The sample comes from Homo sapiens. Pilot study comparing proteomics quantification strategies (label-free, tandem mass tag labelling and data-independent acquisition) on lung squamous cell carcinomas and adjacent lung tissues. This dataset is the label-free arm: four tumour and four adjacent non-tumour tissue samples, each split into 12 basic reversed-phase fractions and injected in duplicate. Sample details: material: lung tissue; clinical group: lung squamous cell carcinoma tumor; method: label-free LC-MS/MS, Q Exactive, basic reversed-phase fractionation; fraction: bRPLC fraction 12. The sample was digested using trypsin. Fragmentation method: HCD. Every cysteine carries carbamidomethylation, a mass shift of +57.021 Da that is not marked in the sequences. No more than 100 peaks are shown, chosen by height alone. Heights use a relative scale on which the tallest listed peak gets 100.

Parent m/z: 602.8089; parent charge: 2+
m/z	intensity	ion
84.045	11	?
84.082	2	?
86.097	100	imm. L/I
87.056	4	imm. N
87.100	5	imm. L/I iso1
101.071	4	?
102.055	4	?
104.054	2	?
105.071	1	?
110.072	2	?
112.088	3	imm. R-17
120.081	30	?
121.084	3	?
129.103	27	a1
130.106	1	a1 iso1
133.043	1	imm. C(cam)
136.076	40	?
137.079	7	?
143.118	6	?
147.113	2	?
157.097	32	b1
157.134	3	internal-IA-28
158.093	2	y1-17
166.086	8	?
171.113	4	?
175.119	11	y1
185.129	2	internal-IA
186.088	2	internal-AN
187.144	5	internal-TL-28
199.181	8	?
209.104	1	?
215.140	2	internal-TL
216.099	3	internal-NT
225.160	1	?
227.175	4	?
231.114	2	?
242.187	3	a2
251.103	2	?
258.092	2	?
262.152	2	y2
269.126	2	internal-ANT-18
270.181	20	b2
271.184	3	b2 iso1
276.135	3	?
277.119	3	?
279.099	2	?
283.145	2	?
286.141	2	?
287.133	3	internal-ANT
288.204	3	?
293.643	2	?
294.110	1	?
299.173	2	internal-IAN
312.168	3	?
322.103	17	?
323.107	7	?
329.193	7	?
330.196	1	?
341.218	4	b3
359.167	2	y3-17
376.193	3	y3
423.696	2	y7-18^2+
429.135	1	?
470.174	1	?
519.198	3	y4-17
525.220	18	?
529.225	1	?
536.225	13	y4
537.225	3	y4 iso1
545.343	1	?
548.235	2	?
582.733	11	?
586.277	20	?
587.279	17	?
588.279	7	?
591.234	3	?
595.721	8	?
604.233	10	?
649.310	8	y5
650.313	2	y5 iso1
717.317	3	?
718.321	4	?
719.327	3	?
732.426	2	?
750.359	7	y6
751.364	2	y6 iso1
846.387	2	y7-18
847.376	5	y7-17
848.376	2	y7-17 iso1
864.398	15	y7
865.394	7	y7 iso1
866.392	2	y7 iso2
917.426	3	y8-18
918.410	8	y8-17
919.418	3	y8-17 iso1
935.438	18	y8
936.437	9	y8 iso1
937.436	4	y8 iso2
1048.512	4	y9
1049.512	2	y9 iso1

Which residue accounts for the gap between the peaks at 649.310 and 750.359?
The gap comes to 101.049. The residue that fits is threonine (T), residue mass 101.048.

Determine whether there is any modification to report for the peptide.
Yes, it bears carbamylation on the N-terminus.

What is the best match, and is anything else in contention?
[Carbamyl]-LIANTLCNSR
Certainty: confident
Not ruled out: n/a

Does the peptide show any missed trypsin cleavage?
There are none.

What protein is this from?
Factor VII-activating protease (HABP2, Q14520), residues 471 to 480.

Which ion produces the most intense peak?
m/z 86.097 represents imm. L/I, namely the immonium ion of leucine or isoleucine.

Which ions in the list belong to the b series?
b1, b2 and b3.